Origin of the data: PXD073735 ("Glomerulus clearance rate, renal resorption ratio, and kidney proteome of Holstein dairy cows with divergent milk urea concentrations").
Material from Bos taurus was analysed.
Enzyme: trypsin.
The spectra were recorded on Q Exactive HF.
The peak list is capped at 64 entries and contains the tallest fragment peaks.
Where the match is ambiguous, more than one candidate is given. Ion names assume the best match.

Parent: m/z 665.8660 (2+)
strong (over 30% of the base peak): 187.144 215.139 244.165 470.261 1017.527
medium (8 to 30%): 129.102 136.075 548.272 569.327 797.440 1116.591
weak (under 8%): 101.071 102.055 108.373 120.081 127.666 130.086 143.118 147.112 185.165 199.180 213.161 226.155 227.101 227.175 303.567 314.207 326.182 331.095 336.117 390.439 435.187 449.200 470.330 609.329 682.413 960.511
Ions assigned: y1 (147.112), y2 (244.165), y4 (470.261), y5 (569.327), y6 (682.413), y7 (797.440), y8 (960.511), y9 (1017.527), y10 (1116.591), b2 (215.139), b3 (314.207), y1-H2O (129.102), y1-NH3 (130.086), y2-H2O (226.155), a2 (187.144), int. LV-CO (185.165), int. LV (213.161), int. PE (227.101), int. GYD (336.117), int. VGYD (435.187), int. GYDL (449.200), immonium E (102.055), immonium Y (136.075)
ID: TLVGYDLVPEPK [99%]
PTMs: none
Precursor error: -0.4 ppm
Intensity explained: 87%
Bonds covered: 9 of 11
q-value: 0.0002
Source protein: Cytochrome c oxidase subunit 5A, mitochondrial (COX5A, P00426)